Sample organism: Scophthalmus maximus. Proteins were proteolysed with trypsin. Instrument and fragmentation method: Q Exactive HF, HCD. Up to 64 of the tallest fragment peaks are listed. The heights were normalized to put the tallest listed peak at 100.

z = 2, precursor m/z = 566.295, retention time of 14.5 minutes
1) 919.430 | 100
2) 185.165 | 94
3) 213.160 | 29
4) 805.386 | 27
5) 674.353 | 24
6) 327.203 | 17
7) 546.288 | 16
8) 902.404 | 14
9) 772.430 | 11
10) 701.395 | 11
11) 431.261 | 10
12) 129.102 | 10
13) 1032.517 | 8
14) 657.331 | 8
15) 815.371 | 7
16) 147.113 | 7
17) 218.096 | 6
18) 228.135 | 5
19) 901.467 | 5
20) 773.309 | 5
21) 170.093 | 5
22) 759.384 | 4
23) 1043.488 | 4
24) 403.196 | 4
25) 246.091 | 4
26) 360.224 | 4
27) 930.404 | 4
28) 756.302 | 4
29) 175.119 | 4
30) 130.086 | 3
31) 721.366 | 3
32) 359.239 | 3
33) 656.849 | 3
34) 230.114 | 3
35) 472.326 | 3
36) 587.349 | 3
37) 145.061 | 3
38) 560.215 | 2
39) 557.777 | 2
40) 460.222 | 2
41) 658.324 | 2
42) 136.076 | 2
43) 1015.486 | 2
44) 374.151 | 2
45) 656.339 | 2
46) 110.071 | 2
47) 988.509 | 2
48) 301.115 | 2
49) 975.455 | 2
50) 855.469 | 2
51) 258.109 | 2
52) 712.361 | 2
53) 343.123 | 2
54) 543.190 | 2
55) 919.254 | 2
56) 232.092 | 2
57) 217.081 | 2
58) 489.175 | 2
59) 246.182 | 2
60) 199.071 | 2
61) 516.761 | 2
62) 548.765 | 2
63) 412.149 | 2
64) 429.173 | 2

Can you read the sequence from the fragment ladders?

Precursor neutral mass is 1130.575 Da (m/z 566.295, charge state 2+).

y series, reading in from the C-terminus, initial value water plus a proton (19.018):
y1 147.113: +128.095 = K
y2 246.182: +99.069 = V
y3 360.224: +114.042 = N
y4 431.261: +71.037 = A
y5 546.288: +115.027 = D
y6 674.353: +128.065 = Q
y7 805.386: +131.033 = M
y8 919.430: +114.044 = N
y9 1032.517: +113.087 = L/I
How far from the last y ion to MH+? 99.07 = V

b ladder (N-terminus first), start = proton (1.007):
b2 213.160: +212.153 = a mass that would fit L/I + V
b3 327.203: +114.043 = N

The matched sequence, VINMQDANVK, has a theoretical mass of 1130.575 Da. The ladders do not distinguish L from I.

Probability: 99%
Assignments: 147.113 (y1), 246.182 (y2), 360.224 (y3), 431.261 (y4), 546.288 (y5), 674.353 (y6), 805.386 (y7), 403.196 (y7++), 919.430 (y8), 460.222 (y8++), 1032.517 (y9), 516.761 (y9++), 213.160 (b2), 327.203 (b3), 129.102 (y1-H2O), 130.086 (y1-NH3), 656.339 (y6-H2O), 902.404 (y8-NH3), 1015.486 (y9-NH3), 185.165 (a2), 557.777 (precursor-NH3++), 218.096 (int(NM-CO)), 228.135 (int(IN)), 246.091 (int(NM)), 301.115 (int(DAN)), 374.151 (int(NMQ)), 429.173 (int(QDAN)), 489.175 (int(NMQD))